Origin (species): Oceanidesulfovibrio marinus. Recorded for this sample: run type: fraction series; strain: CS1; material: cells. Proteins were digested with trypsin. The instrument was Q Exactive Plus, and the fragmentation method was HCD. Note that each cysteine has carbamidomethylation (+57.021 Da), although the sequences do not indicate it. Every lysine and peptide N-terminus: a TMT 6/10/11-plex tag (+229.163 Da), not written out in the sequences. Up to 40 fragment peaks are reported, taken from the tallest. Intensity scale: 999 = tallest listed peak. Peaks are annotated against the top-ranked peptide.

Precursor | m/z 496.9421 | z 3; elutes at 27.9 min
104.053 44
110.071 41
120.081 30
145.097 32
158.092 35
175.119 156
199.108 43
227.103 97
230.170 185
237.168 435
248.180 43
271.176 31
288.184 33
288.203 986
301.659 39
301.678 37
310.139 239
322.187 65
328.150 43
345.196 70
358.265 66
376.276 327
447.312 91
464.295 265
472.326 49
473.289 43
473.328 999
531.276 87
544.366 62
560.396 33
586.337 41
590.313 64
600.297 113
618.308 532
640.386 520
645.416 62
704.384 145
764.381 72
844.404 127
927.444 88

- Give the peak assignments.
  376.276 y1
473.328 y2
237.168 y2^2
544.366 y3
645.416 y4
345.196 b1
531.276 b2
618.308 b3
844.404 b5
358.265 y1-18
600.297 b3-18
927.444 b6-18
590.313 a3
199.108 int(PE-28)
227.103 int(PE)
310.139 int(PET-18)
328.150 int(PET)
230.170 intact tag

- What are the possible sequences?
  #1 DWSPETAPK, confident